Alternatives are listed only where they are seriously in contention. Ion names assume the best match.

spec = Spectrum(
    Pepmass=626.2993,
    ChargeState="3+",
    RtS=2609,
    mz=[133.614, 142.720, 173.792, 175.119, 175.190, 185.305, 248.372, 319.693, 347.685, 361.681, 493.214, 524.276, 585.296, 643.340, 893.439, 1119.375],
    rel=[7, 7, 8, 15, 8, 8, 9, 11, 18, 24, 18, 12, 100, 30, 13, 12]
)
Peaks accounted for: 175.119 y1, 361.681 b6²⁺, 585.296 b5, 643.340 y5, 893.439 y7
ID: RAIEDHFDYSPELER
ID confidence: 0.90
Competing matches: none in contention
Mods: none
Formula: C82H121N23O28
Mass error: +0.5 ppm
Matched intensity: 61%
Bond coverage: 5 of 14
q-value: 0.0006
Observed mass: 1875.876 Da
Order not shown by the fragments: R1-D5, F7-D8, Y9-S10, P11-E14

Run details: Proteomics-type runs of Bacillus samples. Conditions of this sample: organism: Bacillus sp. Digestion enzyme: trypsin.